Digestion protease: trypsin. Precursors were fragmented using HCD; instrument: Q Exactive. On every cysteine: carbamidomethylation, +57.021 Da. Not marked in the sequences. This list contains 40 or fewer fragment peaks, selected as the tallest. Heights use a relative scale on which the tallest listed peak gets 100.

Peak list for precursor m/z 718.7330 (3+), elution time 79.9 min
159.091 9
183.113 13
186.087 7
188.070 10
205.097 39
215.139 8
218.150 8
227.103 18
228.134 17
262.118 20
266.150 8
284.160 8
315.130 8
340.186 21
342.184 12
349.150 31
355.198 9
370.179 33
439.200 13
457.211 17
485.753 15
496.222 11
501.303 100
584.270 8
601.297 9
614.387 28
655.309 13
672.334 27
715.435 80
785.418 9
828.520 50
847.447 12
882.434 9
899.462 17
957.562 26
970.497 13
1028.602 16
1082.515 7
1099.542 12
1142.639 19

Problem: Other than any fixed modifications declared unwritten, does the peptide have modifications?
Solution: Nope.

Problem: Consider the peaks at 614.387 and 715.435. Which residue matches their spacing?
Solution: Observed 101.048, residue mass 101.048, matched to threonine (T).

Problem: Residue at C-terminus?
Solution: The residue is lysine (K).

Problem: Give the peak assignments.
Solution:
int(NA) 186.09
int(IT) 215.14
y2 218.15
int(PE) 227.10
b3 228.13
int(FN) 262.12
int(PSV-H2O) 266.15
int(PSV) 284.16
int(NAE) 315.13
int(PEL) 340.19
int(PSVA) 355.20
y5 501.30
int(PELFN) 601.30
y6 614.39
int(PELFNA) 672.33
y7 715.44
y8 828.52
b9-NH3 882.43
b9 899.46
y9 957.56
y10 1028.60
y11 1142.64

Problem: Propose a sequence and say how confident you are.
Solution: {"GAVPELFNALNAEITLPSVAK": 0.98}

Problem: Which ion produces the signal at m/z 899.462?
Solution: m/z 899.462 is due to b9, that is, the first 9 residues (GAVPELFNA), charge 1+.

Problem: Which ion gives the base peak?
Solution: mz=501.303; ion=y5; description=the last 5 residues (PSVAK), charge 1+

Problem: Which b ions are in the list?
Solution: b3 and b9.

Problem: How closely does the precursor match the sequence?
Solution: Theoretical m/z = 718.7317, thus error = +1.8 ppm.